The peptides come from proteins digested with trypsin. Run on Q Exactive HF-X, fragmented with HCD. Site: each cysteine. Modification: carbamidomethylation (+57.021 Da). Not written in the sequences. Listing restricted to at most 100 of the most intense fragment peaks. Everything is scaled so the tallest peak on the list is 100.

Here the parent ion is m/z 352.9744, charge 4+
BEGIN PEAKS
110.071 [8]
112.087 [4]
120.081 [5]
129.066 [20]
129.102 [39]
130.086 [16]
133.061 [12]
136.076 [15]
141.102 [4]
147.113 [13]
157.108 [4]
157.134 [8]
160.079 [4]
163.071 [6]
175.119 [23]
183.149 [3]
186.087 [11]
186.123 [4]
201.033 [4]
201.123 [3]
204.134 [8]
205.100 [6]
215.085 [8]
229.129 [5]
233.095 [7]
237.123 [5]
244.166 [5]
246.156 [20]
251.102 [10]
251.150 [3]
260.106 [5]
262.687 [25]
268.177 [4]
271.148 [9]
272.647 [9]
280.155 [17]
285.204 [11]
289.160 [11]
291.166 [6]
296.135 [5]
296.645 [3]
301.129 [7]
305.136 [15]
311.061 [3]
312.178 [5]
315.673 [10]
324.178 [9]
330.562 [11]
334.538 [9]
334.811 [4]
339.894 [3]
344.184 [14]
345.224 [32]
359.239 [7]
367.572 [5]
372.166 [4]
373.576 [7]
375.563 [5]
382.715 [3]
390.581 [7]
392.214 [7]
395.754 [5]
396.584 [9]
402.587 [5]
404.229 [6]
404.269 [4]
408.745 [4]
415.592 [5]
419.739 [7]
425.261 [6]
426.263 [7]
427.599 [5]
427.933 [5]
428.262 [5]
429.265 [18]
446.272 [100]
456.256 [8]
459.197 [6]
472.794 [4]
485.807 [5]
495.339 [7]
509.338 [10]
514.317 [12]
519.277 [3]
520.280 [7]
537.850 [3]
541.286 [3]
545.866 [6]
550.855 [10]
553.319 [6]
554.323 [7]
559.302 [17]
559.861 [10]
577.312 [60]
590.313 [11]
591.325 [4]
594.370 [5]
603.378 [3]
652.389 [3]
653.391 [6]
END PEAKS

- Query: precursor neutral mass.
  A neutral mass of 1407.868 Da follows from (m/z − 1.00728) × 4.

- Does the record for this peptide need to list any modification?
  No, none.

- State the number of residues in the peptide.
  The peptide has 13 residues.

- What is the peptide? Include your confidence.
  RKPGIVRPITSGK
Match confidence: 99%
Also possible: none found

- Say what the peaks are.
  147.113 y1+, 204.134 y2+, 291.166 y3+, 392.214 y4+, 429.265 y8++, 485.807 y9++, 514.317 y10++, 375.563 y11+++, 285.204 b2+, 404.269 b7++, 509.338 b9++, 339.894 b9+++, 559.861 b10++, 373.576 b10+++, 603.378 b11++, 402.587 b11+++, 129.102 y1-H2O+, 130.086 y1-NH3+, 186.123 y2-H2O+, 268.177 b2-NH3+, 395.754 b7-NH3++, 550.855 b10-H2O++, 594.370 b11-H2O++, 112.087 imm(R-NH3)

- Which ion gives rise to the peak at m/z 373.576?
  The peak at m/z 373.576 is b10+++: the first 10 residues (RKPGIVRPIT), charge 3+.

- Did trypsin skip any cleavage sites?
  1, on the C-terminal side of R1.

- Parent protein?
  Microfilament motor (A0A0F7SNJ1), residues 985 to 997.

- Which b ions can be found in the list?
  b2, b7, b9, b10 and b11.